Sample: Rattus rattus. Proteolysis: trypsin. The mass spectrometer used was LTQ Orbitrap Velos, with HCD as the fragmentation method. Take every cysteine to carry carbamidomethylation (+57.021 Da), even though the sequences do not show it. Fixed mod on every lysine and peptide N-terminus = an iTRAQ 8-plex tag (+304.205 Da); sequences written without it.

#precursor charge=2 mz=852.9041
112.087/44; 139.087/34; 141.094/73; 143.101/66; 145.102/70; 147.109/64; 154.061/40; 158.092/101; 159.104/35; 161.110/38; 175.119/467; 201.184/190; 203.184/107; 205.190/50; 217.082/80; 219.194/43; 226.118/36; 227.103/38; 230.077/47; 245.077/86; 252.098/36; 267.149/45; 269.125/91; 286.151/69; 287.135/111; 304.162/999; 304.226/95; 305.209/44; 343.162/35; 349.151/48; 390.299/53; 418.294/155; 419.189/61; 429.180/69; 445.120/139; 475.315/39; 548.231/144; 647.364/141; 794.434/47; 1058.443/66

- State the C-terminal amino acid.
  Arginine (R).

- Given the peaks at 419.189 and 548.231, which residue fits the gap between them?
  Spacing 129.042 -> glutamate (E), residue mass 129.043.

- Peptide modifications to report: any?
  No, none.

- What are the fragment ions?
  175.119 [y1] | 304.162 [y2] | 419.189 [y3] | 548.231 [y4] | 1058.443 [y8] | 418.294 [b1] | 475.315 [b2] | 647.364 [b4] | 794.434 [b5] | 158.092 [y1-NH3] | 286.151 [y2-H2O] | 287.135 [y2-NH3] | 390.299 [a1] | 217.082 [int(TD)] | 230.077 [int(GGD)] | 245.077 [int(DE)] | 112.087 [immonium R-NH3] | 305.209 [whole tag]

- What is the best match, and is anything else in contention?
  LGGDFFTDEDER [almost certain]

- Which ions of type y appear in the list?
  y1, y2, y3, y4 and y8.

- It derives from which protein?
  cGMP-dependent 3',5'-cyclic phosphodiesterase (Pde2a, Q01062, Rattus norvegicus), residues 341 to 352.

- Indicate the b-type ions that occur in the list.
  b1, b2, b4 and b5.

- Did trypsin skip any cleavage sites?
  The peptide contains none.